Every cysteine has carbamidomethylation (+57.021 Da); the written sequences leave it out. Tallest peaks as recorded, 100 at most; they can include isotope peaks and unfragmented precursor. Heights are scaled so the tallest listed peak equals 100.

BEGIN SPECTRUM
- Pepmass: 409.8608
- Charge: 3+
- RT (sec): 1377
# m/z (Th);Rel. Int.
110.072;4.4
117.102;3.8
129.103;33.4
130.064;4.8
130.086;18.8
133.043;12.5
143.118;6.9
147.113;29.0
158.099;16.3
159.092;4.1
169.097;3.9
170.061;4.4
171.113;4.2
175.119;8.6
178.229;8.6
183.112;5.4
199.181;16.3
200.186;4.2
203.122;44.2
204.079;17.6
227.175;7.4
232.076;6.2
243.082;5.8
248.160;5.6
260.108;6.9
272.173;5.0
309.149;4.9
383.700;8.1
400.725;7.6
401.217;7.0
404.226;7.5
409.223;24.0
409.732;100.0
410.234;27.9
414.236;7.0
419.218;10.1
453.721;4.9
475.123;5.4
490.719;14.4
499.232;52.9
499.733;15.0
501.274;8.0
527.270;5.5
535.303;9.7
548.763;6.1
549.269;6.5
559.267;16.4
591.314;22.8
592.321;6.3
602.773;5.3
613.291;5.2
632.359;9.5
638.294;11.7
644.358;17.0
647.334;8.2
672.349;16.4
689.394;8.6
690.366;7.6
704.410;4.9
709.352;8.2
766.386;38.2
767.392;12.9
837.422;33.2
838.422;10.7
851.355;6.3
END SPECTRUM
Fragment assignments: y(1) (147.113), y(6) (709.352), y(7) (766.386), y(7)^2 (383.700), y(8) (837.422), y(8)^2 (419.218), y(9)^2 (499.232), y(10)^2 (548.763), y(1)-18 (129.103), y(1)-17 (130.086), y(9)-17^2 (490.719), a(2) (203.122), immonium C(cam) (133.043), y(9)^2 isotope (499.733), y(10)^2 isotope (549.269), y(7) isotope (767.392), y(8) isotope (838.422)
Assignment: MVCAGYREGGK
Confidence: almost certain
Modified residues: only the fixed ones
Theoretical neutral mass: 1226.5536 Da
Share of listed intensity explained: 41%
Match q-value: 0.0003
Precursor neutral mass: 1226.561 Da

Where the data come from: Digestion: trypsin. Measured on Orbitrap Fusion Lumos (HCD).